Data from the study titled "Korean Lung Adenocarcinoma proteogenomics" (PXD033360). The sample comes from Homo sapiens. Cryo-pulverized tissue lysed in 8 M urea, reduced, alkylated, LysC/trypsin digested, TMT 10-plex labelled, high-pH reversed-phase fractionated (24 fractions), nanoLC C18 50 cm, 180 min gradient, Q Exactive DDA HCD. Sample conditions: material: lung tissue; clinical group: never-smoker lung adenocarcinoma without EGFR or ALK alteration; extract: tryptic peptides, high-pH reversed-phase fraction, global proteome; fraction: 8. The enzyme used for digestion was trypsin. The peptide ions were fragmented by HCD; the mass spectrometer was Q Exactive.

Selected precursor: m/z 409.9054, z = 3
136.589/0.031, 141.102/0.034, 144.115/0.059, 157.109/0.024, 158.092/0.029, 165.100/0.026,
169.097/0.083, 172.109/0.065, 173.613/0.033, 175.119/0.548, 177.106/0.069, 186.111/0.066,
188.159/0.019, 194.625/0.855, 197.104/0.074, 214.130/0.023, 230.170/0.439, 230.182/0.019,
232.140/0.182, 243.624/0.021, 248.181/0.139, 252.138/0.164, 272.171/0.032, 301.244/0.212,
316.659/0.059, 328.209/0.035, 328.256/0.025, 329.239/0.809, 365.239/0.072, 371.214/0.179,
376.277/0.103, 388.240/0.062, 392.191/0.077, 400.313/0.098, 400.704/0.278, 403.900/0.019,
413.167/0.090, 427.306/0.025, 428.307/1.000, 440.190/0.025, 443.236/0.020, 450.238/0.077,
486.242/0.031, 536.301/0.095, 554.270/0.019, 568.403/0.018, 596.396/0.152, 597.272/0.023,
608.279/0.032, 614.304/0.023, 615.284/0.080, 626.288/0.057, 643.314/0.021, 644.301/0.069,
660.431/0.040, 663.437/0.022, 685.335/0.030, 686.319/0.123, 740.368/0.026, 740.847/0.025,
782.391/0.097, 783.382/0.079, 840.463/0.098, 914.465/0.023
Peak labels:
141.102 internal PA-CO
157.109 y1-H2O
158.092 y1-NH3
169.097 internal PA
175.119 y1
186.111 y3-NH3^2
194.625 y3^2
214.130 internal GR
230.170 whole tag
243.624 y4-NH3^2
252.138 y4^2
301.244 a1
316.659 y5^2
329.239 b1
371.214 y3-NH3
388.240 y3
392.191 y7-NH3^2
400.313 a2
400.704 y7^2
403.900 prec-H2O^3
413.167 internal PAED
428.307 b2
450.238 y8^2
486.242 y4-NH3
568.403 a4
596.396 b4
614.304 y5-H2O
615.284 y5-NH3
626.288 internal PAEDGR
685.335 y6-H2O
686.319 y6-NH3
782.391 y7-H2O
783.382 y7-NH3
840.463 b6
Rank 1: [TMT6plex]-VVPAEDGRR, 99%
Modifications: a TMT 6/10/11-plex tag on the N-terminus
Monoisotopic mass: 1226.6934 Da
Intensity explained: 81%
Backbone bonds with an ion: 6 of 8
From protein: Ras-related protein Rab-3D (RAB3D, O95716)
Location: 144-152
Order not shown by the fragments: P3-A4, G7-R8